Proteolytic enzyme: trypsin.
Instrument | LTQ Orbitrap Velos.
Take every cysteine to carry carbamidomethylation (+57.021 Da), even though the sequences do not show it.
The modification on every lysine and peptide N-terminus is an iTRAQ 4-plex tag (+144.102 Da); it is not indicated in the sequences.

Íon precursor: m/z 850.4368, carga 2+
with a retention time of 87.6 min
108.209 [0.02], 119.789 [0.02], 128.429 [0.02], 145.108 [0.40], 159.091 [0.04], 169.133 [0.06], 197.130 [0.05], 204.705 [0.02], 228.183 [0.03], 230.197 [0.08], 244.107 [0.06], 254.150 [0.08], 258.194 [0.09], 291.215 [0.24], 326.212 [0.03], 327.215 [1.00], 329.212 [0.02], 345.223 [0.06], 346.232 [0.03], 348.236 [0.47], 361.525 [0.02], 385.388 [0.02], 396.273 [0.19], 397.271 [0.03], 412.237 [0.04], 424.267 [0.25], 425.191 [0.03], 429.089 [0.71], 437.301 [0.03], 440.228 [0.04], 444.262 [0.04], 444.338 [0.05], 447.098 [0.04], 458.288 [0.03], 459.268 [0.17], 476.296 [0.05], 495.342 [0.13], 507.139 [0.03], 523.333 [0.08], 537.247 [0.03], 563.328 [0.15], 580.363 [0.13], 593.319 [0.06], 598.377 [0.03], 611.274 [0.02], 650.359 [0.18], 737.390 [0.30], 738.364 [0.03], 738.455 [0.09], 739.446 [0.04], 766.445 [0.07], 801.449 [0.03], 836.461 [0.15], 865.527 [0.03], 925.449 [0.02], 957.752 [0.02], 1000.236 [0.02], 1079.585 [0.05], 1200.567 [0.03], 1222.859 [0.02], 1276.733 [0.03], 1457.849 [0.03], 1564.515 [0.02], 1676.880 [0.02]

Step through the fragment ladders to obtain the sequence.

The precursor has m/z 850.4368 and charge 2+, which gives a neutral mass of 1698.859 Da.

y ions read from the C-terminal end; the starting point is water plus a proton (19.018):
y1 291.215: +272.197 = K(+144.10)
y2 348.236: +57.021 = G
y3 476.296: +128.060 = Q
y4 563.328: +87.032 = S
y5 650.359: +87.031 = S
y6 737.390: +87.031 = S
y7 836.461: +99.071 = V
Last y ion to whole peptide (MH+): 863.41 = a gap, not read here

The b ions, taken from the N-terminus, build up from a proton (1.007):
b1 258.194: +257.187 = L/I with the terminal +144.10
b2 425.191: +166.997 = S(+79.97)

From b 425.191, y 836.461 and the neutral mass: 439.22 = a gap, not read here

Reading, N- to C-terminus: LS(+79.97)(439.22 Da)VSSSQGK (unresolved stretches are given as masses). Mass does not tell L from I, so L stands for either.

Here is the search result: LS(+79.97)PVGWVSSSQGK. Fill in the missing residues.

Gap 439.22 -> PVGW (439.222)
The peptide's calculated mass is 1698.859 Da.

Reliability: 99%
Marked peaks: 145.108 is intact tag; 159.091 is immonium W; 169.133 is int(PV-CO); 197.130 is int(PV); 230.197 is a1; 244.107 is int(GW); 254.150 is int(PVG); 258.194 is b1; 291.215 is y1; 327.215 is b2-H3PO4; 348.236 is y2; 424.267 is b3-H3PO4; 425.191 is b2; 440.228 is int(PVGW); 458.288 is y3-H2O; 459.268 is y3-NH3; 476.296 is y3; 523.333 is b4-H3PO4; 563.328 is y4; 580.363 is b5-H3PO4; 650.359 is y5; 737.390 is y6; 766.445 is b6-H3PO4; 801.449 is precursor-H3PO4 2+; 836.461 is y7